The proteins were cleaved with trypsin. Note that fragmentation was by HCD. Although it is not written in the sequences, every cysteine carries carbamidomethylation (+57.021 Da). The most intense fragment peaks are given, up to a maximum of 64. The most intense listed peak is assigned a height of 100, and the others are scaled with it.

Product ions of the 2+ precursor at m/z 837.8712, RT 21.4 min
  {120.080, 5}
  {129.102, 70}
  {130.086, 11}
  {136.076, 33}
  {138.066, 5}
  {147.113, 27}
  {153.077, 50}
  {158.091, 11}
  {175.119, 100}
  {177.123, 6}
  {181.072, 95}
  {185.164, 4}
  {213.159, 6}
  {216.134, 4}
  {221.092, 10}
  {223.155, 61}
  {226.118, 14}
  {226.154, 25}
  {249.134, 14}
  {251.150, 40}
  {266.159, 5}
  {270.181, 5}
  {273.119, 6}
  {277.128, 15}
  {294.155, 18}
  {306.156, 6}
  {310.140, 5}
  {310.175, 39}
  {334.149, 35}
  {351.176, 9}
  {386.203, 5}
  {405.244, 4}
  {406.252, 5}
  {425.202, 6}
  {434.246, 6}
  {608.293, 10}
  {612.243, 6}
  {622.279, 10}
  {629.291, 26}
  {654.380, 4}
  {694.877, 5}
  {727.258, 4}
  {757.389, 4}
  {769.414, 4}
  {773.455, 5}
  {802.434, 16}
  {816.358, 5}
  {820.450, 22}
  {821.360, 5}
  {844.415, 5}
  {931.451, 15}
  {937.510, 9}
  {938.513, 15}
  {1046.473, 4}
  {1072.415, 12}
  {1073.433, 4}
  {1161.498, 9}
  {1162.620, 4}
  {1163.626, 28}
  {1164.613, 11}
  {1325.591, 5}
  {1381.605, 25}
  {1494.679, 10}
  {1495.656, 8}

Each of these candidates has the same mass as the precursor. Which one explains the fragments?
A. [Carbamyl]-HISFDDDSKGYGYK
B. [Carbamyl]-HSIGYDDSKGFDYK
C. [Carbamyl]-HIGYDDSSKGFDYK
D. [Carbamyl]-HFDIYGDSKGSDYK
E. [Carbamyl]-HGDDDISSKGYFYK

Result: C, [Carbamyl]-HIGYDDSSKGFDYK. Matches (b and y ions) = 6 for A, 9 for B, 13 for C, 5 for D and 4 for E.

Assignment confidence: very high
Fragment annotation: 181.072 = b(1), 129.102 = y(1)-H2O, 153.077 = a(1), 310.175 = y(2), 136.076 = imm Y, 147.113 = y(1), 629.291 = y(5), 1381.605 = y(12), 294.155 = b(2), 931.451 = y(8), 130.086 = y(1)-NH3, 1494.679 = y(13), 1161.498 = y(10), 351.176 = b(3), 425.202 = y(3), 266.159 = a(2), 120.080 = imm F, 844.415 = y(7), 757.389 = y(6)